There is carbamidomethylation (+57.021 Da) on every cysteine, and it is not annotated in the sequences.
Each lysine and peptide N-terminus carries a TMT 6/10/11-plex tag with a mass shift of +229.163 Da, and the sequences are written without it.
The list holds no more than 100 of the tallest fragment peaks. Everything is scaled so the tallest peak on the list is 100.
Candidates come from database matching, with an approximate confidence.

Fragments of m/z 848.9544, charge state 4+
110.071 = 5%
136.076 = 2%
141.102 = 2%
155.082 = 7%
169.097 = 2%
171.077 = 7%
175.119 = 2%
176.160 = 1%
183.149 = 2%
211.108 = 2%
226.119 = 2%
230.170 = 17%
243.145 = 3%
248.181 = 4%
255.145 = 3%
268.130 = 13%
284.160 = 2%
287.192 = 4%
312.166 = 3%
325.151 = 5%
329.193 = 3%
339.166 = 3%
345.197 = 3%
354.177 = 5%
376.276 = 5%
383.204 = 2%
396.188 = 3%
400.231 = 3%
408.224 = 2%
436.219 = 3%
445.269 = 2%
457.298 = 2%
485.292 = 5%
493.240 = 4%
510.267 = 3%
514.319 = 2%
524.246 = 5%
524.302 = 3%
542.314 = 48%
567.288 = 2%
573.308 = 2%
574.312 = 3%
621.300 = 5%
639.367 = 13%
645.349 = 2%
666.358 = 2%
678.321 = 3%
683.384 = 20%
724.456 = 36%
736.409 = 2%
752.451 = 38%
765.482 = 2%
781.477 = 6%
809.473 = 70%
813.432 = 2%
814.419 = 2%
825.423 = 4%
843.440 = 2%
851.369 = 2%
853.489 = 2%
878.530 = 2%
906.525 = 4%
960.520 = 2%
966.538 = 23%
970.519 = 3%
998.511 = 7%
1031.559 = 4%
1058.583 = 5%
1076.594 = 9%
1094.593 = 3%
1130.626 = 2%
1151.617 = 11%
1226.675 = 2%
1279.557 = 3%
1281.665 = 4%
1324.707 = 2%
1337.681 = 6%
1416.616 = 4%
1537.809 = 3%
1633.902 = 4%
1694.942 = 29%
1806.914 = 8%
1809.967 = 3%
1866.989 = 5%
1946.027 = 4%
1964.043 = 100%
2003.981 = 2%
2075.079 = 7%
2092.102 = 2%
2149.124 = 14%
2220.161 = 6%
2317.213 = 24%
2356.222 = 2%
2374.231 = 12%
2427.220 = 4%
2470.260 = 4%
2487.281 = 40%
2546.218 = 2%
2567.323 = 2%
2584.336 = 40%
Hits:
  GPTGPIGPP(ox)GPAGQPGDKGEGGAP(ox)GLP(ox)GIAGPR [0.75]
  anything else [0.25]
Measured neutral mass: 3391.788 Da
Peak annotations: PA-CO internal (141.102), GP internal (155.082), PA internal (169.097), P(ox)G internal (171.077), y1 (175.119), PP(ox) internal (211.108), QP internal (226.119), cleaved tag (230.170), y2-NH3 (255.145), GPP(ox) internal (268.130), P(ox)GL internal (284.160), b1 (287.192), y3-NH3 (312.166), GPP(ox)G internal (325.151), y3 (329.193), P(ox)GPA internal (339.166), PAGQ internal (354.177), y4-NH3 (383.204), P(ox)GPAG internal (396.188), y4 (400.231), PP(ox)GPA internal (436.219), a3 (457.298), b3 (485.292), PP(ox)GPAG internal (493.240), a4 (514.319), P(ox)GPAGQ internal (524.246), b4-H2O (524.302), b4 (542.314), b5 (639.367), y7-NH3 (666.358), y7 (683.384), a6 (724.456), b6 (752.451), a7 (781.477), b7 (809.473), PGDKGE internal (813.432), y9 (853.489), a8 (878.530), b8 (906.525), y10 (966.538), b10-H2O (1058.583), b10 (1076.594), y12 (1094.593), y13 (1151.617), b12-H2O (1226.675), y15 (1337.681), y16 (1694.942), y17 (1809.967), y18 (1866.989), y19-H2O (1946.027), y19 (1964.043), y20-NH3 (2075.079), y20 (2092.102), y21 (2149.124), y22 (2220.161), y23 (2317.213), b22 (2356.222), y24 (2374.231), y25-NH3 (2470.260), y25 (2487.281), y26-NH3 (2567.323), y26 (2584.336)

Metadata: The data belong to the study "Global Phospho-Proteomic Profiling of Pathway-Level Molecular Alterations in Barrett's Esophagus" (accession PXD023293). The biological source of the sample is Homo sapiens. Experimental condition: material: esophageal biopsy; multiplexed: Barrett's esophagus, paired adjacent normal and non-Barrett's control biopsies. For digestion, trypsin was used. The peptides were measured on Q Exactive HF-X. The peak lists were processed by MaxQuant, which moves fragments of known charge to their 1+ m/z.